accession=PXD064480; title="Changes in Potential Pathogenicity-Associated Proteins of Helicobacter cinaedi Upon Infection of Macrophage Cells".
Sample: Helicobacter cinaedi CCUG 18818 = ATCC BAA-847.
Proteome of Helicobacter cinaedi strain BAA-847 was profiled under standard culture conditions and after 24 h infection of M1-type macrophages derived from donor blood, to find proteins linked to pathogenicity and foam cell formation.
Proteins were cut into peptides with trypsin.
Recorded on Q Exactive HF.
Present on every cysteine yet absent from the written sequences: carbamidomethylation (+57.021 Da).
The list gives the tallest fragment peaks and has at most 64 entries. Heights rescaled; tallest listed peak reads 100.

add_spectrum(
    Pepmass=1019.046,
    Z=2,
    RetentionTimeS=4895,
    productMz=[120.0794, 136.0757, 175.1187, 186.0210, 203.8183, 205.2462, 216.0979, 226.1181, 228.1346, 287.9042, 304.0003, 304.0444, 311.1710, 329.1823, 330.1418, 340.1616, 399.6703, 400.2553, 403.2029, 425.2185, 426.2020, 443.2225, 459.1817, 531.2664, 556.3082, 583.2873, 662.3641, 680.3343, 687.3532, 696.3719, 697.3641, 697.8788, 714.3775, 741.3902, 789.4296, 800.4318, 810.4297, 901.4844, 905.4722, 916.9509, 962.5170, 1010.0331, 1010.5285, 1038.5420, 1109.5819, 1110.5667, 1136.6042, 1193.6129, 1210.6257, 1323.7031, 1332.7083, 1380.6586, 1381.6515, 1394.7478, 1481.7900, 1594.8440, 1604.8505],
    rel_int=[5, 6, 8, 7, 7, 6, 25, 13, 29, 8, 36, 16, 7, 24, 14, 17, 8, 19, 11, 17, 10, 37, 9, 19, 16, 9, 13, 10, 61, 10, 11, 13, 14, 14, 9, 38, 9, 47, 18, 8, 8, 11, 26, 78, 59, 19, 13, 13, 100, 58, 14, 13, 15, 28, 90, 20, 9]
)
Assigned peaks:
y1: 175.1187
int NT: 216.0979
b2: 228.1346
b3-H2O: 311.1710
b3: 329.1823
int NTN: 330.1418
y3: 403.2029
b4-H2O: 425.2185
b4-NH3: 426.2020
b4: 443.2225
y4: 531.2664
b5: 556.3082
y12++: 662.3641
y6: 687.3532
b7-H2O: 696.3719
y13++: 697.8788
b7: 714.3775
y14++: 741.3902
y15-NH3++: 789.4296
y7: 800.4318
b8-NH3: 810.4297
y8: 901.4844
y17++: 905.4722
y18++: 962.5170
precursor-H2O++: 1010.0331
precursor-NH3++: 1010.5285
y9: 1038.5420
y10: 1109.5819
b11: 1136.6042
y11-NH3: 1193.6129
y11: 1210.6257
y12: 1323.7031
b13-H2O: 1332.7083
y13: 1394.7478
y14: 1481.7900
y15: 1594.8440
Potential peptides:
- INTNISALTAHTIGVQNNR (very strong)
Modifications: none; Theoretical neutral mass: 2036.0763 Da; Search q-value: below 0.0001; From protein: Flagellin (flaB, A0AAI8MNV5); Protein positions: 5-23; Species: Helicobacter cinaedi; Measured neutral mass: 2036.077 Da